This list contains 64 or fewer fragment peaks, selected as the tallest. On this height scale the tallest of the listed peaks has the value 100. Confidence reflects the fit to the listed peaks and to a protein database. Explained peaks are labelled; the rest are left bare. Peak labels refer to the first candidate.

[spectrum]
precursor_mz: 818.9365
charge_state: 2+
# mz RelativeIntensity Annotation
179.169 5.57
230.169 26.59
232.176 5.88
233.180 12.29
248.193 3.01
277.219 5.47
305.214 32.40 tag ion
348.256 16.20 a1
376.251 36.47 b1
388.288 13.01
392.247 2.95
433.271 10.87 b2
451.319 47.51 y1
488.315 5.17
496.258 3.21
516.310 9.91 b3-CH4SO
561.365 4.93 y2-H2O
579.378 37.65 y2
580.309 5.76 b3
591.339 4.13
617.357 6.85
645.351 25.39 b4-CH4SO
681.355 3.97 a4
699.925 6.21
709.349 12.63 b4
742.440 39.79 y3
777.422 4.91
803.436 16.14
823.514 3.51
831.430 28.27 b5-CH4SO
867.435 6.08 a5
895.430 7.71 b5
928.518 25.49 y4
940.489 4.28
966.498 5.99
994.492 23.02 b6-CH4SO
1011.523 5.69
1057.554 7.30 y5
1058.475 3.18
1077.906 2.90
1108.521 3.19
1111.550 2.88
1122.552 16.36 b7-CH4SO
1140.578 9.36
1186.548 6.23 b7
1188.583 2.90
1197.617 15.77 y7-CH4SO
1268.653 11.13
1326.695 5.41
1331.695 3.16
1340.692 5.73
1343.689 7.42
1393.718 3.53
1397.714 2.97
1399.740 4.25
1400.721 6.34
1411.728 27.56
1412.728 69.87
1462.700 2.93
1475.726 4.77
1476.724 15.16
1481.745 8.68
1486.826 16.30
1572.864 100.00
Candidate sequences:
1. [+304.2071]-AGM[+15.9949]EWYQK[+304.2071]: confident, 99%
Modifications: a TMTpro tag on the N-terminus, oxidation on M3 and a TMTpro tag on K8; Molecular formula: C62[13C]14H115N13[15N]4O20S; Precursor error: +0.5 ppm; Share of listed intensity explained: 48%; Bond coverage: 7 of 7; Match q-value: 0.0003; From protein: Dermatopontin (Dpt, Q9QZZ6); Position in protein: 98-105; Precursor neutral mass: 1635.858 Da; Stretches of unproven order: none

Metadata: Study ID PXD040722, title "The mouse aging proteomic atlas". The analysed material came from Mus musculus. Cleaved with trypsin. Mass spectrometer used: Orbitrap Fusion Lumos.